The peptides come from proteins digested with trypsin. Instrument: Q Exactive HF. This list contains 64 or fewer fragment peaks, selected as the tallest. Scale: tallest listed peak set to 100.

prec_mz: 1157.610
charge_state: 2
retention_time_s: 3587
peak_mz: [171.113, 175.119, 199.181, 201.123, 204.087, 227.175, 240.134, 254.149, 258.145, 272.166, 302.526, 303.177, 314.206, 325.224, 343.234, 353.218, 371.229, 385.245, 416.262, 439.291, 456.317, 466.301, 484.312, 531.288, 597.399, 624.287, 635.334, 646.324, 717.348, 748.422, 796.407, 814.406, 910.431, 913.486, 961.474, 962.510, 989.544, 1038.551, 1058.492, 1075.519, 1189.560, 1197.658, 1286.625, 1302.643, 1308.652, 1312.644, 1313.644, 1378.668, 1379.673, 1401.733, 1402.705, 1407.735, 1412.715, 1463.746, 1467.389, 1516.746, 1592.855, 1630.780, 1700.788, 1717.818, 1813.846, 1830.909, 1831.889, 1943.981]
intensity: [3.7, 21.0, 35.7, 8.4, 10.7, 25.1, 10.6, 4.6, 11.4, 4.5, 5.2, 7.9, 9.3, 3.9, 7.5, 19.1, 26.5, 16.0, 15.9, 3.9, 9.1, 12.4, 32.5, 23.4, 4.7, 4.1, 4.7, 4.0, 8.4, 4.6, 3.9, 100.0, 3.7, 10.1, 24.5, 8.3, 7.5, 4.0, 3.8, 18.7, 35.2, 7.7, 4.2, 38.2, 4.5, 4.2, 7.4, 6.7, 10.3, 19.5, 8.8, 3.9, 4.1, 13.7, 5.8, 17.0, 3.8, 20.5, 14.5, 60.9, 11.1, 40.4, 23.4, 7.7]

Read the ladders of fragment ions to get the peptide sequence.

The precursor at m/z 1157.610 with charge 2+ has a neutral mass of 2313.205 Da.

y series, read from the C-terminus, starting from water plus a proton (19.018):
y1 175.119: +156.101 = R
y2 303.177: +128.058 = Q
y3 416.262: +113.085 = L/I
y4 531.288: +115.026 = D
y(n) 717.348: +186.060 = a gap that fits W, or A + D, or E + G (order open)
y(n) 814.406: +97.058 = P
y(n) 961.474: +147.068 = F
y(n) 1075.519: +114.045 = N
y(n) 1189.560: +114.041 = N
y(n) 1302.643: +113.083 = L/I
y(n) 1516.746: +214.103 = a gap that fits D + V (order open)
y(n) 1630.780: +114.034 = N
y(n) 1717.818: +87.038 = S
y(n) 1830.909: +113.091 = L/I
y(n) 1943.981: +113.072 = L/I
Mass difference, last y ion to MH+: 370.23 = a gap (residues unknown)

The b series goes from the N-terminus, and its starting value is a proton (1.007):
b2 171.113: +170.106 = a gap that fits A + V, or G + L/I (order open)
b3 258.145: +87.032 = S
b4 371.229: +113.084 = L/I
b5 484.312: +113.083 = L/I
b6 597.399: +113.087 = L/I

What the steps support is (170.106 Da)SLLLSN(214.103 Da)LNNFP(186.060 Da)DLQR; they leave the rest open. Leu and Ile weigh the same, so both are written L.

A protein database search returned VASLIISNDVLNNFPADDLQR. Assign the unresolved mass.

170.106 Da is VA, whose residues add up to 170.106.
214.103 Da is DV, whose residues add up to 214.095.
186.060 Da is AD, whose residues add up to 186.064.
Its calculated mass is 2313.196 Da, and the precursor gives 2313.205.

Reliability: 99%
Matched peaks: b2 171.11, y1 175.12, int LI-CO 199.18, int SL 201.12, int LI 227.18, b3-H2O 240.13, b3 258.15, y2 303.18, int SLI 314.21, a4 343.23, b4-H2O 353.22, b4 371.23, int ASLI 385.25, y3 416.26, a5 456.32, b5-H2O 466.30, b5 484.31, y4 531.29, b6 597.40, y6 717.35, y7 814.41, y8 961.47, y9-NH3 1058.49, y9 1075.52, y10 1189.56, y11 1302.64, y13 1516.75, y14 1630.78, y15-NH3 1700.79, y15 1717.82, y16 1830.91, y17 1943.98